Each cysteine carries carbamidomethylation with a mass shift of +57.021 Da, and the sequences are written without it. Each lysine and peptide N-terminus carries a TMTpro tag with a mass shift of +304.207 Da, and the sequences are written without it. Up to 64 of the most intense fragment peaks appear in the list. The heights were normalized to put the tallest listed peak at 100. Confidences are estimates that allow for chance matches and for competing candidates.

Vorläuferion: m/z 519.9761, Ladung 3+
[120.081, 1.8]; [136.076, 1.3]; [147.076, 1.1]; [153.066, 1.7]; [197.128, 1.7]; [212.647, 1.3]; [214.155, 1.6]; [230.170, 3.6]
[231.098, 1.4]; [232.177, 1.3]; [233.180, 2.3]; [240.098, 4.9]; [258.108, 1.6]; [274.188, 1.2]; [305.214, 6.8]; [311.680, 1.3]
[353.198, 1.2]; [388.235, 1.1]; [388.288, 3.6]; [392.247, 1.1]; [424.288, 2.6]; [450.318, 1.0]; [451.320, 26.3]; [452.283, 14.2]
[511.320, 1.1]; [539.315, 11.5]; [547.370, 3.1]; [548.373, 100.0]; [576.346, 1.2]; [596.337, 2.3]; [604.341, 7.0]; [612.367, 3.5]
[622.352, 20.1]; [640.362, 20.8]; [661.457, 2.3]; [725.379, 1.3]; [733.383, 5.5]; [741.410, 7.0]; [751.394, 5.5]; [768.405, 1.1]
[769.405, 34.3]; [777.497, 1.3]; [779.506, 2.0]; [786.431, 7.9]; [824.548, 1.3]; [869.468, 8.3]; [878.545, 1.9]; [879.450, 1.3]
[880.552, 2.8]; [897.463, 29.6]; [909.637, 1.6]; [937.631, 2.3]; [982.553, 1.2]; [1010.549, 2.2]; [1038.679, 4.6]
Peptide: FSTEQLPK
Confidence: 0.99
Modifications: only the fixed ones | Explained intensity: 81% | Stretches of unproven order: none
Labelled peaks: 120.081 Imm-F, 231.098 int TE, 240.098 int EQ-18, 258.108 int EQ, 305.214 cleaved tag, 424.288 a1, 451.320 y1, 452.283 b1, 511.320 a2, 539.315 b2, 548.373 y2, 612.367 a3, 622.352 b3-18, 640.362 b3, 661.457 y3, 741.410 a4, 751.394 b4-18, 769.405 b4, 869.468 a5, 879.450 b5-18, 897.463 b5, 982.553 a6, 1010.549 b6

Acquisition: Source organism: Rattus norvegicus. The sample: material: hippocampus; time: aged (70 weeks old at start); tmt mix: ethanol gavage and water gavage rats; fraction: 8. The peptides result from digestion with trypsin. Mass spectrometer used: Q Exactive HF.